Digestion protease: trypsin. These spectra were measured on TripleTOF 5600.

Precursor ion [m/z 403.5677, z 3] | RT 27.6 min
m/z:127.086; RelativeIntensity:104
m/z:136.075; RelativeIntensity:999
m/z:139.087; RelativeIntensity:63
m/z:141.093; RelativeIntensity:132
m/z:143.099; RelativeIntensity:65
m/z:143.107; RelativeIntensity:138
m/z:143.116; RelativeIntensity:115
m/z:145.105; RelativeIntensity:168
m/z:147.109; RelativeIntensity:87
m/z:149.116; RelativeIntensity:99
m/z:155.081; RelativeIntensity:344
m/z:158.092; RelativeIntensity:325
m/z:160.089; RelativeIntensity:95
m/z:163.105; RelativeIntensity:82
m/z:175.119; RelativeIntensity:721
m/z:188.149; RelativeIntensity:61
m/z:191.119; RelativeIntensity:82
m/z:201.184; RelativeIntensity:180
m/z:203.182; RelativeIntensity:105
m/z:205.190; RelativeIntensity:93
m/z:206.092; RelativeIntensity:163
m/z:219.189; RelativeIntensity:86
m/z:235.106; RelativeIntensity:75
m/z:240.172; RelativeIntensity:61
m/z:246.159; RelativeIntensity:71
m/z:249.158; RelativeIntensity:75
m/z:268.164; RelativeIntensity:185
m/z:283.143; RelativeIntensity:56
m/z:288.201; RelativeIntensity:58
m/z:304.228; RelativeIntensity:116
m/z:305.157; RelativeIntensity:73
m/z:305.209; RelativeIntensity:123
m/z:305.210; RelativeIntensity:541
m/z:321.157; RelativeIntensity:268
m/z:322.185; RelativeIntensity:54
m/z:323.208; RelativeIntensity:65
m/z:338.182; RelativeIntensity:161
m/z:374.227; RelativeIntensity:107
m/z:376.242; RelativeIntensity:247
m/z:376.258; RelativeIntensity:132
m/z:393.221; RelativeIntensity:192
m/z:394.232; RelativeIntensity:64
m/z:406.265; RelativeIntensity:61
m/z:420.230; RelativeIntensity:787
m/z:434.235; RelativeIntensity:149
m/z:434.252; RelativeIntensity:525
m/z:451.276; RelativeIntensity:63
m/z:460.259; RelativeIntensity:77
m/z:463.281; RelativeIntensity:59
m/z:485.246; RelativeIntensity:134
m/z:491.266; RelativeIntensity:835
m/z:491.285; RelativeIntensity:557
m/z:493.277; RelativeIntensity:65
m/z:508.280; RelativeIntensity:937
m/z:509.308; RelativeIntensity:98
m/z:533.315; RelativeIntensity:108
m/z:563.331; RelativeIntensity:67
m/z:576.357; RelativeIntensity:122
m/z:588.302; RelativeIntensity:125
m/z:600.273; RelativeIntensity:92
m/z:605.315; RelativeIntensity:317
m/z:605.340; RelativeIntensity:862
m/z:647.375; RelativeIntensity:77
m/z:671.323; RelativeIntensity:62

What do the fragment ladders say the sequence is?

The uncharged mass of the precursor at m/z 403.5677 (3+) is 1207.681 Da.

y series | from C-terminus | start H2O + H+ (19.018):
y1 175.119: +156.101 = R
y2 338.182: +163.063 = Y
y4 508.280: +170.098 = possibly A + V, or G + L/I
y5 605.340: +97.060 = P
Gap from the last y ion to MH+: 603.35 = a gap that this step does not resolve

b ions: N-terminus first, starting mass one proton (1.007):
b1 434.252: +433.245 = E with the terminal +304.21
b2 491.285: +57.033 = G

The complement of y 605.340 lies 113.07 from b 491.285: L/I

These steps get as far as (+304.21)-EGLP(170.098 Da)YR, leaving the gaps open. Leu and Ile weigh the same, so both are written L.

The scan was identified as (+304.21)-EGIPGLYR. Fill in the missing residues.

Gap 170.098 -> GL (170.106)
Peptide mass: 1207.687 Da (calculated).

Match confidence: 98%
Peak labels: 127.086 PG-CO internal; 136.075 immonium Y; 155.081 PG internal; 158.092 y1-NH3; 175.119 y1; 268.164 GIP internal; 305.210 cleaved tag; 321.157 y2-NH3; 338.182 y2; 406.265 a1; 434.235 y3-NH3; 434.252 b1; 463.281 a2; 491.266 y4-NH3; 491.285 b2; 508.280 y4; 576.357 a3; 588.302 y5-NH3; 605.340 y5